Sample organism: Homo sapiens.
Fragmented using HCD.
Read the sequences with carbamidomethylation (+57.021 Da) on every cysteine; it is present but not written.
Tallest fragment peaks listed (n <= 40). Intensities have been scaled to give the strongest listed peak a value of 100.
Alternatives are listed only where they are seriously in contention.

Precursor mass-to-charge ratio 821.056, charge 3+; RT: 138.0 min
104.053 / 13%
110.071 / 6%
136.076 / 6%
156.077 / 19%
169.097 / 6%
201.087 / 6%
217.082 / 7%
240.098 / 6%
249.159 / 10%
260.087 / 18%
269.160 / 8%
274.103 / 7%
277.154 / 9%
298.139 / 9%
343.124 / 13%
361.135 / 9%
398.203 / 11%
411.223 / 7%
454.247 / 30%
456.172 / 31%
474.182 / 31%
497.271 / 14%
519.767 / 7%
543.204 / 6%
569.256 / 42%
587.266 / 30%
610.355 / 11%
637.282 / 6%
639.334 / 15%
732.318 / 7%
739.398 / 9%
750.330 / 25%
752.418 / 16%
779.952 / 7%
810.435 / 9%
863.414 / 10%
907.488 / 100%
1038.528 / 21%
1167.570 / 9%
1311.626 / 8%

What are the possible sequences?
[Acetyl]-ASGDTLYIATDGSEMPAEIVELH
P(correct): 99%

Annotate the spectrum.
907.49 (y8), 569.26 (b6-H2O), 456.17 (b5-H2O), 474.18 (b5), 454.25 (y8++), 587.27 (b6), 750.33 (b7), 1038.53 (y9), 156.08 (y1), 260.09 (SGD internal), 639.33 (PAEIVE internal), 497.27 (y4), 104.05 (Imm-M), 610.36 (y5), 398.20 (y3), 863.41 (b8), 249.16 (LY-CO internal), 277.15 (LY internal), 298.14 (PAE internal), 361.14 (SGDT internal), 1167.57 (y10), 810.44 (y7), 739.40 (y6), 1311.63 (y12), 269.16 (y2), 732.32 (b7-H2O), 411.22 (PAEI internal), 274.10 (GDT internal), 217.08 (DT internal), 519.77 (y9++), 240.10 (b3-H2O), 110.07 (Imm-H), 169.10 (PA internal), 201.09 (b2), 136.08 (Imm-Y)

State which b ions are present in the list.
b2, b5, b6, b7 and b8.

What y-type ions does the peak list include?
y1, y2, y3, y4, y5, y6, y7, y8, y9, y10 and y12.

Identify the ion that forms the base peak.
What appears at m/z 907.488 is y8, namely the last 8 residues (PAEIVELH), charge 1+.